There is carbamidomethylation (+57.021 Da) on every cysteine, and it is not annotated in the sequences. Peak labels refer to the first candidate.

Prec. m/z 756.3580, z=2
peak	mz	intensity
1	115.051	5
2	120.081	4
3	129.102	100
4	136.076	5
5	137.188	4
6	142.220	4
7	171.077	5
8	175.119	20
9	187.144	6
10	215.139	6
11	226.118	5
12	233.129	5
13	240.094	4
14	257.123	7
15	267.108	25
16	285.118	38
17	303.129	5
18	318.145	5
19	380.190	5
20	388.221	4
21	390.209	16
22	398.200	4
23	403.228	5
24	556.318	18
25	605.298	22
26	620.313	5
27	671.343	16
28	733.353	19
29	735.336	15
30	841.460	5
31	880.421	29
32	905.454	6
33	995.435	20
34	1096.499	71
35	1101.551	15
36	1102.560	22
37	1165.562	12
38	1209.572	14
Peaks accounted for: 115.051: b2+, 120.081: imm. F, 175.119: y1+, 187.144: int TI-CO, 215.139: int TI, 285.118: b4-H2O+, 303.129: b4+, 390.209: y4+, 398.200: b5-H2O+, 605.298: y6+, 733.353: y7+, 880.421: y8+, 995.435: y9+, 1096.499: y10+, 1209.572: y11+
Leading candidate: GGSTITDFQSQSGAR [99%]
Calculated mass: 1510.7012 Da
Error: +0.2 ppm
Neutral mass: 1510.701 Da

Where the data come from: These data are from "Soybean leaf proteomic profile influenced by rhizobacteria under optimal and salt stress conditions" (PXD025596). Organism: Glycine max. Sample conditions: material: leaf; setting: growth chamber, vermiculite; time: 28 days after planting. The proteins were cleaved with trypsin. Analysis was carried out on Q Exactive HF.